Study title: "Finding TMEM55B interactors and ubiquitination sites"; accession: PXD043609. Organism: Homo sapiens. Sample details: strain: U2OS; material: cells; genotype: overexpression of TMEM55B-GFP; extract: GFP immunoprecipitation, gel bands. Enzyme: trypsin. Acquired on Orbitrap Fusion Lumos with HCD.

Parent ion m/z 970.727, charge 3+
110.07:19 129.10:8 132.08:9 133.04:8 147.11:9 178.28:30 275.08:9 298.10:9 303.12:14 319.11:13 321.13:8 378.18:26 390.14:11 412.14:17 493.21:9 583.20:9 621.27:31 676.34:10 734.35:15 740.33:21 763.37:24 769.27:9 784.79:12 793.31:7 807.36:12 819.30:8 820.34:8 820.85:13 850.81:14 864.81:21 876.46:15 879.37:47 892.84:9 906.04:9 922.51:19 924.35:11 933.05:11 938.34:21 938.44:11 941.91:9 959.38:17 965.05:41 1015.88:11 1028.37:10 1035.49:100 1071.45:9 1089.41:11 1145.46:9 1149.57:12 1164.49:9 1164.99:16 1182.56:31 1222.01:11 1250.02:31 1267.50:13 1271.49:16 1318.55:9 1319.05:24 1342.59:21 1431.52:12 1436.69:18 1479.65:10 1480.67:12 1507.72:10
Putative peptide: NC(cam)HGNGEC(cam)VSGVC(cam)HC(cam)FPGFLGADC(cam)AK (confidence 99%)
PTMs: carbamidomethylation on C2, carbamidomethylation on C8, carbamidomethylation on C13, carbamidomethylation on C15 and carbamidomethylation on C24 | Molecular formula: C118H176N38O39S5 | Explained intensity: 67% | Backbone bonds with an ion: 16 of 25 | Protein: Teneurin-2 (TENM2, Q9NT68) | Protein positions: 579-604 | Observed mass: 2909.159 Da
Peak identities: 110.07 [imm. H]; 129.10 [y1-H2O]; 133.04 [imm. C(cam)]; 147.11 [y1]; 275.08 [b2]; 298.10 [internal C(cam)H]; 378.18 [y3]; 412.14 [b3]; 493.21 [y4]; 583.20 [b5]; 621.27 [y6]; 734.35 [y7]; 740.33 [y13(2+)]; 769.27 [b7]; 784.79 [b14(2+)]; 820.34 [y14(2+)]; 820.85 [y14(2+) M+1]; 864.81 [b15(2+)]; 879.37 [y24(3+)]; 938.34 [b16(2+)]; 938.44 [y9]; 941.91 [y17(2+)]; 965.05 [p-NH3(3+)]; 1028.37 [b9]; 1035.49 [y10]; 1071.45 [y19(2+)]; 1145.46 [b20(2+)]; 1164.49 [y21(2+)]; 1164.99 [y21(2+) M+1]; 1182.56 [y11]; 1250.02 [y23(2+)]; 1271.49 [b12]; 1318.55 [y24(2+)]; 1319.05 [y24(2+) M+1]; 1342.59 [y12]; 1431.52 [b13]; 1479.65 [y13]